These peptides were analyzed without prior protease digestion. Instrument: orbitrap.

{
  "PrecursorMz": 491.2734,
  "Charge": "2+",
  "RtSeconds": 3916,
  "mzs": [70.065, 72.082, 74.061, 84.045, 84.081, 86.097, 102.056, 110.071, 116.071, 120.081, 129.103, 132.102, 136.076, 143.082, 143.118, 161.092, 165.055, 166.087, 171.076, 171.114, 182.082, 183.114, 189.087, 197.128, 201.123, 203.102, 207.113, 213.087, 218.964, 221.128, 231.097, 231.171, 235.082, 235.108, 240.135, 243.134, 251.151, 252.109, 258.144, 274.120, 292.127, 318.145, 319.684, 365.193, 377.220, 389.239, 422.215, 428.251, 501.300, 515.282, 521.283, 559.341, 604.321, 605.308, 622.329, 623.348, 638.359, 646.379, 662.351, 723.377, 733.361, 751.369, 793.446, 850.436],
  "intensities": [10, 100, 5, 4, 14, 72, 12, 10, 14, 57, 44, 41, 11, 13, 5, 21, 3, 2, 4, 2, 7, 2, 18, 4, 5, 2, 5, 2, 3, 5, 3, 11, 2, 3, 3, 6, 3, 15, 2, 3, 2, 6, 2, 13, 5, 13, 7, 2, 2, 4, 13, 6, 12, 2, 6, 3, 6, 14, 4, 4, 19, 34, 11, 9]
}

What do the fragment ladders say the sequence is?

The precursor at m/z 491.2734 with charge 2+ has a neutral mass of 980.532 Da.

b ions, from the N-terminus, starting at a proton (1.007):
b2 252.109: +251.102 = a gap, perhaps H + N
b3 365.193: +113.084 = L/I
b4 422.215: +57.022 = G
b5 521.283: +99.068 = V
b6 622.329: +101.046 = T
b7 751.369: +129.040 = E
b8 850.436: +99.067 = V
Difference between MH+ less water and the last b ion: 113.09 = L/I

Together the steps give [gap 251.102]LGVTEVL, with each open stretch written as its mass. Read L as L or I.

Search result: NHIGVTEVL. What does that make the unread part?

The gap of 251.102 is NH, calculated 251.102.
Total: 980.529 Da calculated, 980.532 Da from the precursor.

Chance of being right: 0.99
Assignments:
132.102: y1+
231.171: y2+
252.109: b2+
365.193: b3+
422.215: b4+
521.283: b5+
622.329: b6+
751.369: b7+
850.436: b8+
235.082: b2-NH3+
604.321: b6-H2O+
605.308: b6-NH3+
733.361: b7-H2O+
723.377: a7+
143.118: internal IG-CO
171.114: internal IG
183.114: internal VT-H2O
201.123: internal VT
203.102: internal TE-CO
213.087: internal TE-H2O
231.097: internal TE
240.135: internal GVT-H2O
251.151: internal HI
258.144: internal GVT
72.082: immonium V
74.061: immonium T
84.045: immonium E-H2O
86.097: immonium L/I
102.056: immonium E
110.071: immonium H